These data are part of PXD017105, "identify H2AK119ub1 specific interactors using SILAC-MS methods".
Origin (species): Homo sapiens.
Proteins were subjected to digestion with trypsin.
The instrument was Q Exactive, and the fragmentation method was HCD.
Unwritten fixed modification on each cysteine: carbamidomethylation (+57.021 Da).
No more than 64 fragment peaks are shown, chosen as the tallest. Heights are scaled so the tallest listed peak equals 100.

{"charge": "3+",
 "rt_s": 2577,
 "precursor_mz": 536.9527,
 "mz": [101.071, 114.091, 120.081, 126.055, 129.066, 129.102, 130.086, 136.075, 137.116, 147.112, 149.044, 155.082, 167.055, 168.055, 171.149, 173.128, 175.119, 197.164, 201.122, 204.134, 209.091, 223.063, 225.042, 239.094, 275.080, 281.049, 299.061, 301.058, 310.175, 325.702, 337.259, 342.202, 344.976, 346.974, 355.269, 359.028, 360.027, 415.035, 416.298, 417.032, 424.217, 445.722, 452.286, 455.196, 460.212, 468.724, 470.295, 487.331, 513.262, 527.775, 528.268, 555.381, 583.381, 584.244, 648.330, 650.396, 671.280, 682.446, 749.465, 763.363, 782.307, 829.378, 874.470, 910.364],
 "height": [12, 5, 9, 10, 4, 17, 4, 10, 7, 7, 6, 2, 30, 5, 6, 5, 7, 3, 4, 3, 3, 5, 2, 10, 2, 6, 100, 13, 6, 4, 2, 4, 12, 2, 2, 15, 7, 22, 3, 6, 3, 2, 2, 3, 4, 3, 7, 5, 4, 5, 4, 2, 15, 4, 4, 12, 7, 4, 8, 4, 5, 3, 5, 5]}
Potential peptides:
* KLLDLVQQSCNYK 0.99
Molecular formula: C70H117N19O22S; Error: +1.3 ppm; Share of listed intensity explained: 23%; Organism: Homo sapiens; Observed mass: 1607.836 Da
Matched peaks: Q immonium = 101.07, y1-18 = 129.10, y1-17 = 130.09, Y immonium = 136.08, y1 = 147.11, y2 = 310.18, b3-18 = 337.26, b3 = 355.27, y3 = 424.22, b4-18 = 452.29, y7-18^2 = 455.20, b4 = 470.30, a5 = 555.38, b5 = 583.38, y4 = 584.24, y5 = 671.28, b6 = 682.45, y6-17 = 782.31, y7-17 = 910.36